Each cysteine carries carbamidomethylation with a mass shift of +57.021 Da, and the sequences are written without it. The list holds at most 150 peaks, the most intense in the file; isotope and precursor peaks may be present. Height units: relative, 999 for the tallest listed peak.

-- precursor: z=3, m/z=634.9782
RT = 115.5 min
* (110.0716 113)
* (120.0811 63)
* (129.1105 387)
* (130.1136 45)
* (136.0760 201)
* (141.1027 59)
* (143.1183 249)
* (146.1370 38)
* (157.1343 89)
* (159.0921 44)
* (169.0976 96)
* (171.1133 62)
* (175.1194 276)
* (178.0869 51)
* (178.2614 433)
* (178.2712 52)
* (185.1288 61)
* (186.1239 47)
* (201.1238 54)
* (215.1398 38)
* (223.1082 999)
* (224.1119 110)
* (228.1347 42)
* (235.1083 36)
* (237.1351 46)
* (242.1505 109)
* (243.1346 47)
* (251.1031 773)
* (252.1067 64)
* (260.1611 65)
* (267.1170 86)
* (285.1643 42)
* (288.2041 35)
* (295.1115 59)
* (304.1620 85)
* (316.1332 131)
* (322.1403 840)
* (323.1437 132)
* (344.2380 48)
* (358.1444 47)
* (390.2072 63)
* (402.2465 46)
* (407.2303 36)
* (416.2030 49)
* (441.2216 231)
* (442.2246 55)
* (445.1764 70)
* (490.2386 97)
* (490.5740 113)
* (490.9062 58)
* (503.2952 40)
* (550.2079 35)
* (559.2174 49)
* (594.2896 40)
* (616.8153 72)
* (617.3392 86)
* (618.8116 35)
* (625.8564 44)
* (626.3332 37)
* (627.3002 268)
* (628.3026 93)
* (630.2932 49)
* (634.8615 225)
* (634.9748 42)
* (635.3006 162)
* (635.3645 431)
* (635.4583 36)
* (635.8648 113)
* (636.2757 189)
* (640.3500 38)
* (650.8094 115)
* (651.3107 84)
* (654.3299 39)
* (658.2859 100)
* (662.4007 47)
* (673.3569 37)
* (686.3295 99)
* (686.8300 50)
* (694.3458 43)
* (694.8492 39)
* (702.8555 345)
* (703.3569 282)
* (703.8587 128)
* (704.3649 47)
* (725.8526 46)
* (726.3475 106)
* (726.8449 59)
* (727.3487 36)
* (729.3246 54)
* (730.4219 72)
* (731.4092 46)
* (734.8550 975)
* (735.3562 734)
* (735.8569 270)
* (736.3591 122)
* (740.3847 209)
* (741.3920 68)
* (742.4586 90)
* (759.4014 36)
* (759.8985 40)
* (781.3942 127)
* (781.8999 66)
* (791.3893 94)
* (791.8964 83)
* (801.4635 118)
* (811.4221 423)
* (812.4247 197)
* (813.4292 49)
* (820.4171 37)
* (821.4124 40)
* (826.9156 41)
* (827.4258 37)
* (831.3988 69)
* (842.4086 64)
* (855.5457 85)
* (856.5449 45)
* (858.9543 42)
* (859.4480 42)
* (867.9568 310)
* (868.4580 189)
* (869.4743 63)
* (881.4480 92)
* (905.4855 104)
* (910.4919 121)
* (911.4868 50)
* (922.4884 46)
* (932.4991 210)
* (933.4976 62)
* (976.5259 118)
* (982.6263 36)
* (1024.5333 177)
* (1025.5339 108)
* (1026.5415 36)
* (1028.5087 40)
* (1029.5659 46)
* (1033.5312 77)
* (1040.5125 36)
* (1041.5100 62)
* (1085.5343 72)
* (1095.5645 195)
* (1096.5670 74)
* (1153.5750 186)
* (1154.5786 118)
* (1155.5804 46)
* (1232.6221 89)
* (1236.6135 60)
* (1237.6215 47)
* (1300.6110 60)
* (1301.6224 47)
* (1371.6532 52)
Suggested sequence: SYALPAM[Oxidation]ENVALWHER - almost certain
Elemental formula: C85H127N23O25S; Theoretical neutral mass: 1901.9094 Da; Precursor mass error: +1.8 ppm; Share of listed intensity explained: 62%; From protein: Adenylosuccinate lyase (purB, Q2K7Y3); Observed mass: 1901.913 Da; Order not shown by the fragments: S1-Y2
Identified fragments: 110.0716 imm H; 136.0760 imm Y; 141.1027 PA-CO internal; 143.1183 VA-CO internal; 157.1343 AL-CO internal; 159.0921 imm W; 169.0976 PA internal; 171.1133 VA internal; 175.1194 y1; 185.1288 AL internal; 223.1082 a2; 224.1119 a2 13C; 235.1083 YA internal; 251.1031 b2; 252.1067 b2 13C; 304.1620 y2; 316.1332 PAM[Oxidation] internal; 322.1403 b3; 323.1437 b3 13C; 441.2216 y3; 442.2246 y3 13C; 445.1764 PAM[Oxidation]E internal; 559.2174 PAM[Oxidation]EN internal; 618.8116 y10-CH4SO++; 627.3002 y4; 628.3026 y4 13C; 634.9748 prec+++; 650.8094 y10++; 651.3107 y10++ 13C; 654.3299 y11-CH4SO++; 658.2859 PAM[Oxidation]ENV internal; 686.3295 y11++; 686.8300 y11++ 13C; 702.8555 y12-CH4SO++; 703.3569 y12-CH4SO++ 13C; 703.8587 y12-CH4SO++ 13C2; 704.3649 y12-CH4SO++ 13C3; 725.8526 y12-H2O++; 726.3475 y12-NH3++; 726.8449 y12-NH3++ 13C; 727.3487 y12-NH3++ 13C2; 734.8550 y12++; 735.3562 y12++ 13C; 735.8569 y12++ 13C2; 736.3591 y12++ 13C3; 740.3847 y5; 741.3920 y5 13C; 759.4014 y13-CH4SO++; 759.8985 y13-CH4SO++ 13C; 791.3893 y13++; 791.8964 y13++ 13C; 811.4221 y6; 812.4247 y6 13C; 813.4292 y6 13C2; 826.9156 y14++; 910.4919 y7; 1024.5333 y8; 1025.5339 y8 13C; 1026.5415 y8 13C2; 1028.5087 b10-CH4SO; 1153.5750 y9; 1154.5786 y9 13C; 1155.5804 y9 13C2; 1236.6135 y10-CH4SO; 1237.6215 y10-CH4SO 13C; 1300.6110 y10; 1301.6224 y10 13C; 1371.6532 y11

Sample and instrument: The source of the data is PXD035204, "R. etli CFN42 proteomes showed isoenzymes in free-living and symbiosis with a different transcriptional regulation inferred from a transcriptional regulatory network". Derived from Rhizobium etli CFN 42. Protein cleavage by trypsin. Instrument = LTQ; fragmentation = HCD.